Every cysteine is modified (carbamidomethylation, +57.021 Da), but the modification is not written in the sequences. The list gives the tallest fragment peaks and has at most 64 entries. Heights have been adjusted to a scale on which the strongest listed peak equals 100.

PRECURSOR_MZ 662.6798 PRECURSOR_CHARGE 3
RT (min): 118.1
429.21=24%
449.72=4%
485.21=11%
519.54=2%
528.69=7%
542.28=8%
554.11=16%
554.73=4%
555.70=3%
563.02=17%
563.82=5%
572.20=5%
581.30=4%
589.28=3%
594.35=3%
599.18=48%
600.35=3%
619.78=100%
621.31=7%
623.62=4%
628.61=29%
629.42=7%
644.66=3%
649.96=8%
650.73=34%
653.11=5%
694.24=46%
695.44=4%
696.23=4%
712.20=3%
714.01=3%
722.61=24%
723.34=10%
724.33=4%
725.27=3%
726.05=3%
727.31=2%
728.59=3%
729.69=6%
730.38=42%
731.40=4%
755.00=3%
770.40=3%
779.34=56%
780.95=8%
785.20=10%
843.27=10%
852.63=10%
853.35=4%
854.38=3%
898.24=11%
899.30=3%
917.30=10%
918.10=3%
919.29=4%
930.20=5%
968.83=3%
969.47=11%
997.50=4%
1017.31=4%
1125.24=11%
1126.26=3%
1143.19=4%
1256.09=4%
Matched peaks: 429.21: y3, 449.72: b9++, 485.21: b10++, 528.69: b11++, 542.28: y4, 572.20: b12++, 581.30: y5-H2O, 599.18: y5, 600.35: y5 iso1, 619.78: b13-H2O++, 694.24: b14++, 722.61: b15++, 730.38: y6, 731.40: y6 iso1, 779.34: b16++, 785.20: b8, 843.27: y7, 898.24: b9, 899.30: b9 iso1, 917.30: b18++, 969.47: b10, 1017.31: y9
What it could be:
  VPSTEAEALASSLMGLFEK[Label:13C(6)], 99%
Modifications: a heavy SILAC label on K19
Calculated mass: 1985.0123 Da
Precursor error: +2.7 ppm
Bonds covered: 10 of 18
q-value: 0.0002
Taxon: Mus musculus

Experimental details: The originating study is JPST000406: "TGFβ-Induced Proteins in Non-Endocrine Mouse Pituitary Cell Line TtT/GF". In terms of species, the sample is from Mus musculus. Sample details: strain: TtT/GF; material: cultured cells; silac mix: vehicle (light) and TGFβ (heavy); fraction: fraction 3. The digest was prepared with trypsin. Mass spectrometer used: LTQ Orbitrap. Expect fragment mass errors of up to 0.5 m/z.